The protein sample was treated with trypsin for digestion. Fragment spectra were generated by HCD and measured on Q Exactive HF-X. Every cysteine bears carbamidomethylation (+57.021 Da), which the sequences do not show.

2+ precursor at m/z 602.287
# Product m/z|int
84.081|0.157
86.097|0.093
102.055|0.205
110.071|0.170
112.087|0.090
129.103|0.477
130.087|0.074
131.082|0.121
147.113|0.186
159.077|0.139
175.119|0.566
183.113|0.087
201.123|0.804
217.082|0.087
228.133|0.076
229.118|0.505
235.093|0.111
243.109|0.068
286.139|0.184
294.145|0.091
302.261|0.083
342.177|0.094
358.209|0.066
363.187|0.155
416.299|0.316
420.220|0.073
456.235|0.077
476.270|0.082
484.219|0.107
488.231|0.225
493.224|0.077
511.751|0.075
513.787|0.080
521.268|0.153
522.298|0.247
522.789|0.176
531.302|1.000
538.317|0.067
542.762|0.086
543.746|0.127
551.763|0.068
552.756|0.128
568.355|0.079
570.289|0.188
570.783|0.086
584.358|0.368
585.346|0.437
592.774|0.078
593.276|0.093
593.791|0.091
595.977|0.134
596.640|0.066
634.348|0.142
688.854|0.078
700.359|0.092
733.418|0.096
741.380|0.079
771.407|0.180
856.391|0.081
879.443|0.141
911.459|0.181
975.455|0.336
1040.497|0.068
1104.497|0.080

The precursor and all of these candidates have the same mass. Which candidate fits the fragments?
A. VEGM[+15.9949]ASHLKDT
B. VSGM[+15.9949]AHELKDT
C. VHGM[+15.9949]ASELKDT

A, namely VEGM[+15.9949]ASHLKDT. In terms of matched b and y ions, the counts are 12 for A, 6 for B and 7 for C.

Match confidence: 99%
Labelled peaks: 235.09 = y2; 363.19 = y3; 476.27 = y4; 700.36 = y6; 771.41 = y7; 975.46 = y9; 488.23 = y9 2+; 1104.50 = y10; 552.76 = y10 2+; 229.12 = b2; 286.14 = b3; 542.76 = b10 2+; 102.06 = y1-H2O; 217.08 = y2-H2O; 911.46 = y9-CH4SO; 456.24 = y9-CH4SO 2+; 1040.50 = y10-CH4SO; 543.75 = y10-H2O 2+; 201.12 = a2; 570.29 = precursor-CH4SO 2+; 593.28 = precursor-H2O 2+; 84.08 = imm. K-NH3; 86.10 = imm. L/I; 110.07 = imm. H